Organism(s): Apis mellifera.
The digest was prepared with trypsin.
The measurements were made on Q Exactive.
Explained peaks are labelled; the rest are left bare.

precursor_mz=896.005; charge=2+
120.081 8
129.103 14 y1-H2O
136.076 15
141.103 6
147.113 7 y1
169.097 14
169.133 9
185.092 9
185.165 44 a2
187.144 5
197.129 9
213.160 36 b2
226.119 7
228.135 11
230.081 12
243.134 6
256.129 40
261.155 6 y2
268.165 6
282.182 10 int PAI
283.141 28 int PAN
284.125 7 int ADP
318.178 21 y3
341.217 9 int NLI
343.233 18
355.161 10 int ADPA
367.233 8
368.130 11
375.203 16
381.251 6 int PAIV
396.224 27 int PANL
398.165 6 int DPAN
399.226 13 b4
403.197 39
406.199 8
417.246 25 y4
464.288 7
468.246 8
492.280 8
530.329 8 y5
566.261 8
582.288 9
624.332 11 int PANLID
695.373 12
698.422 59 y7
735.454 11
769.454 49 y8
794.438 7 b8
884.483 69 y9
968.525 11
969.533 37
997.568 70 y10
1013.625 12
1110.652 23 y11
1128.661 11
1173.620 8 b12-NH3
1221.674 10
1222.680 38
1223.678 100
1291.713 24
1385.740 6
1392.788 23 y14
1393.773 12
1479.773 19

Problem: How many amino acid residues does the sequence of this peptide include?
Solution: Length: 18 residues.

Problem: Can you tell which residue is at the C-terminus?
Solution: Lysine, i.e. K.

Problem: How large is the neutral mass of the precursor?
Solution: M = (m/z − 1.00728) × 2 = 1789.995 Da.

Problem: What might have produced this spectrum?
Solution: IVADPANLIDAPAIVGNK
ID confidence: firm
Other contenders: n/a

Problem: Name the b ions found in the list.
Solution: b2, b4 and b8.